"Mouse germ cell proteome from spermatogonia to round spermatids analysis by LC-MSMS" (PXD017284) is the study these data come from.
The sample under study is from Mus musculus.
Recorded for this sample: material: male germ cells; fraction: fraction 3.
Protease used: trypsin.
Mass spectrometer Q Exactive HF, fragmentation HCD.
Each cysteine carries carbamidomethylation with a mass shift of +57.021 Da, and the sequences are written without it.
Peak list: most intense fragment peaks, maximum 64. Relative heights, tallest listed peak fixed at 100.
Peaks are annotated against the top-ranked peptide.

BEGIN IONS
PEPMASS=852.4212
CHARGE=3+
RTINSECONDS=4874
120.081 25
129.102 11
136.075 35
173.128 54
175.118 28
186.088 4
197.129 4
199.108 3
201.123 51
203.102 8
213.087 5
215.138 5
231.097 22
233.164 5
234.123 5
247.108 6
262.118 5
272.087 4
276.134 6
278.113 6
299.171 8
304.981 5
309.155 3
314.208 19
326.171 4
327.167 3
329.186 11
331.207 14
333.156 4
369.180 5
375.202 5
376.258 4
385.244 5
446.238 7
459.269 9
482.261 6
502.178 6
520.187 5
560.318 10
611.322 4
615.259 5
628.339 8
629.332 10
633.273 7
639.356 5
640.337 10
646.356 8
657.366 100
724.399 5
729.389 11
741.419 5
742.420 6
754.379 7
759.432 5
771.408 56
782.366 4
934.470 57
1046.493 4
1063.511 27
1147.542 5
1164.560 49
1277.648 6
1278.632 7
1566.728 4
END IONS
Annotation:
- 175.118: y1 +R
- 331.207: y3 +GV
- 459.269: y4 +Q
- 560.318: y5 +T
- 657.366: y6 +P
- 329.186: y6++
- 771.408: y7 +N
- 934.470: y8 +Y
- 1063.511: y9 +E
- 1164.560: y10 +T
- 1277.648: y11 +I
- 1566.728: y14 +SSD
- 201.123: b2 +TV
- 314.208: b3 +L
- 385.244: b4 +A
- 646.356: b6 +NF
- 759.432: b7 +L
- 1278.632: b12
- 639.356: y6-H2O
- 640.337: y6-NH3
- 754.379: y7-NH3
- 1046.493: y9-NH3
- 1147.542: y10-NH3
- 482.261: b5-NH3
- 628.339: b6-H2O
- 629.332: b6-NH3
- 741.419: b7-H2O
- 742.420: b7-NH3
- 173.128: a2
- 186.088: int AN
- 197.129: int LT-H2O
- 199.108: int PT
- 203.102: int TE-CO
- 213.087: int TE-H2O
- 215.138: int LT
- 231.097: int TE
- 234.123: int NF-CO
- 262.118: int NF
- 278.113: int YN
- 299.171: int LAN
- 309.155: int PTQ-H2O
- 327.167: int PTQ
- 333.156: int ANF
- 375.202: int NFL
- 446.238: int LANF
- 120.081: F immonium
- 136.075: Y immonium
Possible sequences:
  TVLANFLTESSDITEYNPTQGVR, 0.99
Calculated mass: 2554.2551 Da
Precursor error: -5.2 ppm
Bonds covered: 16 of 22
From protein: Intraflagellar transport protein 22 homolog (Ift22, Q9DAI2)
Order not fixed by the main ion series: T1-V2, N5-F6, T8-E9, S10-D12, G21-V22